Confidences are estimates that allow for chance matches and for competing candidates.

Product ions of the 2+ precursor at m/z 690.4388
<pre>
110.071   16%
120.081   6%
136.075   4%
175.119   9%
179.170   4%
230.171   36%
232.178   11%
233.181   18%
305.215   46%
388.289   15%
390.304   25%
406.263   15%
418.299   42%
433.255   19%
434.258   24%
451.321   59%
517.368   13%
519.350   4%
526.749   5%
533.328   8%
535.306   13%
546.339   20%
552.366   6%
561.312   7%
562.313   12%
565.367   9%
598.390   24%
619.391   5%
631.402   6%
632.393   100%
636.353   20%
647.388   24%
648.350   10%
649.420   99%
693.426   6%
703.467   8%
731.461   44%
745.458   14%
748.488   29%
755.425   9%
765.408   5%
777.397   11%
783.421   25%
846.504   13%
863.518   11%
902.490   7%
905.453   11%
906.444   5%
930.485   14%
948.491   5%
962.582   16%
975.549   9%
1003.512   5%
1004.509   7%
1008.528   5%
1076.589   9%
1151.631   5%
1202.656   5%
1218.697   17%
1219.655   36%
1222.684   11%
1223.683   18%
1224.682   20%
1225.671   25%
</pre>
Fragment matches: y1 +K(+304.21) at 451.321, y2 +T at 552.366, y3 +P at 649.420, y4 +V at 748.488, y5 +D at 863.518, y6 +V at 962.582, b1 +(+304.21)-I at 418.299, b2 +V at 517.368, b3 +D at 632.393, b4 +V at 731.461, y3-H2O at 631.402, a1 at 390.304, a4 at 703.467, intact tag at 305.215
ID: (+304.21)-IVDVPTK(+304.21) - 99%
PTMs: a TMTpro tag on the N-terminus and a TMTpro tag on K7; Elemental formula: C51[13C]14H112N10[15N]4O17; Calculated mass: 1378.8681 Da; Precursor error: -3.7 ppm; Intensity explained: 44%; Cleavages seen: 6 of 6; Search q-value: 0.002; Protein's organism: Homo sapiens; Observed mass: 1378.863 Da

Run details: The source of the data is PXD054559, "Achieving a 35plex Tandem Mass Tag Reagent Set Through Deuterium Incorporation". The sample was obtained from Homo sapiens. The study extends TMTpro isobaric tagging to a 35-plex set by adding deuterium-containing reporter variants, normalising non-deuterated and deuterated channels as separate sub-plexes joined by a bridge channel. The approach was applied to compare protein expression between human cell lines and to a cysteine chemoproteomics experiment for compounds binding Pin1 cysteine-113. Recorded for this sample: material: cells. Proteins were proteolysed with trypsin. Fragmentation was carried out by HCD.